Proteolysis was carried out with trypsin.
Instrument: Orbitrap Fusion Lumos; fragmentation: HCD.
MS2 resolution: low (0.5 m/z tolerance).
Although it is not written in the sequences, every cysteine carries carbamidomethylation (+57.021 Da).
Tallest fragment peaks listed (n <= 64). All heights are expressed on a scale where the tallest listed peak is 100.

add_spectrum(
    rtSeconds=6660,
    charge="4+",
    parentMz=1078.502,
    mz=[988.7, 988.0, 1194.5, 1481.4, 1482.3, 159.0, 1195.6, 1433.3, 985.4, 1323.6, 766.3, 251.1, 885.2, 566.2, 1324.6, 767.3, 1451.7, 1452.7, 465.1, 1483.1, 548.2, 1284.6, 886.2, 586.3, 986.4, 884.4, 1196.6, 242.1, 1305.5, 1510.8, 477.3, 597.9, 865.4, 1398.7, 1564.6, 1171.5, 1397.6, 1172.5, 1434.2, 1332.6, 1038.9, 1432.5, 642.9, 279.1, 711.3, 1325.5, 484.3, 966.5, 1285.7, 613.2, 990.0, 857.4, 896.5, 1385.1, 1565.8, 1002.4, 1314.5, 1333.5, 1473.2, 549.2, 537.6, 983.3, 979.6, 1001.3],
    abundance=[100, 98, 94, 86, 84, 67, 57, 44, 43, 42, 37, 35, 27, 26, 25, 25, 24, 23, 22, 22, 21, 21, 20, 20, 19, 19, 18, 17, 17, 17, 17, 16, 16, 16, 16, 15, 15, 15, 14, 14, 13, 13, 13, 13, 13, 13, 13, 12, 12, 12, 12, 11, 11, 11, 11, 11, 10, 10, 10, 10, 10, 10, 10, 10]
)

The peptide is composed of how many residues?
Its length is 36 residues.

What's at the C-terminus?
Lysine, i.e. K.

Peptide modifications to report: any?
No, none to report.

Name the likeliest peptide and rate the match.
1. DYWTYQGSFTTPPCEECIVWLLLKEPMTVSSDQMAK (confidence 99%)

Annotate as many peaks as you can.
988.0: y25(3+), 1194.5: y11, 1481.4: y25(2+), 159.0: Imm-W, 1195.6: y11 isotope, 1323.6: y12, 766.3: y7, 251.1: a2, 566.2: b4, 1324.6: y12 isotope, 1451.7: y13, 1452.7: y13 isotope, 465.1: b3, 548.2: b4-18, 1305.5: y12-18, 477.3: y4, 597.9: y11(2+), 865.4: y8, 1332.6: b11-18, 1038.9: y18(2+), 279.1: b2, 711.3: b5-18, 966.5: y9, 857.4: b6, 549.2: b4-18 isotope, 983.3: b8-18, 1001.3: b8

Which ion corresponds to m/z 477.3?
The peak at m/z 477.3 comes from y4, that is, the last 4 residues (QMAK), charge 1+.

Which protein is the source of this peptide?
Carbonic anhydrase 3 (CA3, P07451), residues 189 to 224.

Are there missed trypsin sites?
Cleavage did not occur after K24; the total is 1.

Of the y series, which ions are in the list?
y4, y7, y8, y9, y11, y12, y13, y18 and y25.